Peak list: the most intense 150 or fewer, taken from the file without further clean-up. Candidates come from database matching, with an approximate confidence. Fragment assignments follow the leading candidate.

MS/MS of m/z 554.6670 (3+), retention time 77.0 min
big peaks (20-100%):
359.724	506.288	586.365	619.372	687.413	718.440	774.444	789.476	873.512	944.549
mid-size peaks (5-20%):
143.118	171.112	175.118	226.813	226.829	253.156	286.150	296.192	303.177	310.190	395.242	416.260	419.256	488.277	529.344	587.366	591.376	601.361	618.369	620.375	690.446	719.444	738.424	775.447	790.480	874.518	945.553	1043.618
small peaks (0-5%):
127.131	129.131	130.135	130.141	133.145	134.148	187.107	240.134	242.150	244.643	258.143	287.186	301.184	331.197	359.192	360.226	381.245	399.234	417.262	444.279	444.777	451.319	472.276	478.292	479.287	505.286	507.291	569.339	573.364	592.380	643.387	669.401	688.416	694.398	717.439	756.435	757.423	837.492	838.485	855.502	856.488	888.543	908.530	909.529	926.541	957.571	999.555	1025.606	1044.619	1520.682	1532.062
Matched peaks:
175.118,y1 +R
303.177,y2 +Q
416.260,y3 +L
529.344,y4 +L
586.365,y5 +G
687.413,y6 +T
774.444,y7 +S
873.512,y8 +V
944.549,y9 +A
1043.618,y10 +V
419.256,b1 +(tmtpro)-N
506.288,b2 +S
619.372,b3 +L
718.440,b4 +V
789.476,b5 +A
888.543,b6 +V
286.150,y2-NH3
399.234,y3-NH3
569.339,y5-NH3
669.401,y6-H2O
756.435,y7-H2O
757.423,y7-NH3
855.502,y8-H2O
856.488,y8-NH3
926.541,y9-H2O
1025.606,y10-H2O
488.277,b2-H2O
601.361,b3-H2O
957.571,b7-H2O
478.292,a2
591.376,a3
690.446,a4
143.118,int(VA-CO)
171.112,int(VA)
187.107,int(VS)
240.134,int(AVS-H2O)
242.150,int(LQ)
258.143,int(AVS)
359.192,int(AVST)
127.131,reporter
129.131,reporter
130.135,reporter
130.141,reporter
133.145,reporter
134.148,reporter
417.262,y3 isotope
507.291,b2 isotope
587.366,y5 isotope
592.380,a3 isotope
620.375,b3 isotope
688.416,y6 isotope
719.444,b4 isotope
775.447,y7 isotope
790.480,b5 isotope
874.518,y8 isotope
945.553,y9 isotope
1044.619,y10 isotope
Proposed peptide: (tmtpro)-NSLVAVSTGLLQR
Estimated confidence: very strong
Molecular formula: C66[13C]7H129N19[15N]2O22; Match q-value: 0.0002; From protein: Protease HtpX homolog (htpX, Q6MNG9); Position in protein: 126-138; Protein's organism: Bdellovibrio bacteriovorus; Measured neutral mass: 1660.979 Da

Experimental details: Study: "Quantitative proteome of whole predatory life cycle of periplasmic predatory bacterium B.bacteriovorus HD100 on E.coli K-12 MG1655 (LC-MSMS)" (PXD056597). Sample organism: Bdellovibrio bacteriovorus HD100. Recorded for this sample: strain: HD100 and K-12 MG1655; material: cell pellet; genotype: wild type; medium: Ca/HEPES buffer. The digesting enzyme was trypsin. Recorded on Orbitrap Fusion Lumos.